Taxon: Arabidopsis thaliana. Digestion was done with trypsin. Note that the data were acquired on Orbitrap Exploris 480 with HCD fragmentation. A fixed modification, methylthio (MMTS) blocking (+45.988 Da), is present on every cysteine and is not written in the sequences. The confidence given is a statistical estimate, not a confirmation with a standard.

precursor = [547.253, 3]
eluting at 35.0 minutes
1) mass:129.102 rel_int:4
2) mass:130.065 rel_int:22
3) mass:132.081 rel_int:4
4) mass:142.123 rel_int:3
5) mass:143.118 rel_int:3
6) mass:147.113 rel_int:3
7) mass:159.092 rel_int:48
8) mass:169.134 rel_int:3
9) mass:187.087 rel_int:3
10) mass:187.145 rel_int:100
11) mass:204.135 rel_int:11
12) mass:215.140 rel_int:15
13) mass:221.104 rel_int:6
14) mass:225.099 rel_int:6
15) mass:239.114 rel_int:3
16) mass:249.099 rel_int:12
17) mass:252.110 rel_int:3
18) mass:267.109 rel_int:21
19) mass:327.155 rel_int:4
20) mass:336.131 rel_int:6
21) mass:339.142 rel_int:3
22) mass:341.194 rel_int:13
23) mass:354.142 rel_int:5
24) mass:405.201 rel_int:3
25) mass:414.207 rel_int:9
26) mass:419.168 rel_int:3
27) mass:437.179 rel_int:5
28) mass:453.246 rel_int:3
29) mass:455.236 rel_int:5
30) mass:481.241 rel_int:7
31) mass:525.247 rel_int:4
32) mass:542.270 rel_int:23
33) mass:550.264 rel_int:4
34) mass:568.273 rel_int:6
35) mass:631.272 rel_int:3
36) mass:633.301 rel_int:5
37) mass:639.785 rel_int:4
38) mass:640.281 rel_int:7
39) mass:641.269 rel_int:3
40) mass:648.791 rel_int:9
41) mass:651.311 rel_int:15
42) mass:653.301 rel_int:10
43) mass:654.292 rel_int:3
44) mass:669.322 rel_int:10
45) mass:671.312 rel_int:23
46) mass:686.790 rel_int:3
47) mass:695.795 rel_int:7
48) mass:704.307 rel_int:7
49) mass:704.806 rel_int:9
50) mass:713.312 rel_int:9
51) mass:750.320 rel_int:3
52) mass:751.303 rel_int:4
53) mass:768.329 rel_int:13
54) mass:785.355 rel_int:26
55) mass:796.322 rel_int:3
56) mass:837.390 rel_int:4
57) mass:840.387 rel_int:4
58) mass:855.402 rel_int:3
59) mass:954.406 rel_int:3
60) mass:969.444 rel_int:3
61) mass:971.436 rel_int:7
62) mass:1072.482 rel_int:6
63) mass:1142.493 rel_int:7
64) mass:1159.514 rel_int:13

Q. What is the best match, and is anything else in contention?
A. TIEHSTWNESNHGK
Certainty: very high

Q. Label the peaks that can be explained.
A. 147.11 y1 | 204.14 y2 | 341.19 y3 | 455.24 y4 | 542.27 y5 | 671.31 y6 | 785.36 y7 | 971.44 y8 | 1072.48 y9 | 1159.51 y10 | 648.79 y11++ | 713.31 y12++ | 215.14 b2 | 481.24 b4 | 568.27 b5 | 669.32 b6 | 855.40 b7 | 969.44 b8 | 129.10 y1-H2O | 525.25 y5-NH3 | 653.30 y6-H2O | 654.29 y6-NH3 | 327.16 y6-H2O++ | 768.33 y7-NH3 | 954.41 y8-NH3 | 1142.49 y10-NH3 | 639.79 y11-H2O++ | 640.28 y11-NH3++ | 704.31 y12-H2O++ | 704.81 y12-NH3++ | 550.26 b5-H2O | 651.31 b6-H2O | 837.39 b7-H2O | 187.15 a2 | 453.25 a4 | 225.10 int. HS | 239.11 int. EH-CO | 249.10 int. EH-H2O | 252.11 int. NH | 267.11 int. EH | 336.13 int. EHS-H2O | 339.14 int. SNH | 354.14 int. EHS | 159.09 imm W